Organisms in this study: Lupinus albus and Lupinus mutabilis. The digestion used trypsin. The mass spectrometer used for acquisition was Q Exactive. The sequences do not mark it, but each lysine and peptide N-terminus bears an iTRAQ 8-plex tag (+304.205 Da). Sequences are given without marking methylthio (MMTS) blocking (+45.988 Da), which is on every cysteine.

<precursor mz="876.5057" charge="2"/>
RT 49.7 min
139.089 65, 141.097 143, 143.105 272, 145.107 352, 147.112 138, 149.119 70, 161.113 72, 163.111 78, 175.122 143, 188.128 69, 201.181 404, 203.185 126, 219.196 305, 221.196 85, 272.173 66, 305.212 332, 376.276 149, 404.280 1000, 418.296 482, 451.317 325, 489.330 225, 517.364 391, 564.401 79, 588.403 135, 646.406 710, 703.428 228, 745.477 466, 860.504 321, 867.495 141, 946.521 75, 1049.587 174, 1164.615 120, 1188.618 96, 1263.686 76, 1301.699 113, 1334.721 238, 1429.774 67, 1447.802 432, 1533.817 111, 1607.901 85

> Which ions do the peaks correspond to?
{"418.296": "b1", "305.212": "cleaved tag", "451.317": "y1", "1334.721": "y10", "703.428": "b4", "489.330": "b2", "1049.587": "y7", "867.495": "parent-H2O++", "588.403": "b3", "1164.615": "y8", "1301.699": "b10", "1188.618": "b9", "564.401": "y2", "1263.686": "y9", "946.521": "b7"}

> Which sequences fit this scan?
IAVDGGEQNLK
Estimated probability: 99%

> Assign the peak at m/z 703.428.
m/z: 703.428 | Ion: b4 | Description: the first 4 residues (IAVD), charge 1+

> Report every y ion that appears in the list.
y1, y2, y7, y8, y9 and y10.

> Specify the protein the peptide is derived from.
Putative FMN-binding split barrel (Lalb_Chr01g0011841, A0A6A5PQW3, Lupinus albus), residues 282 to 292; number of other genes with the same peptide: 1.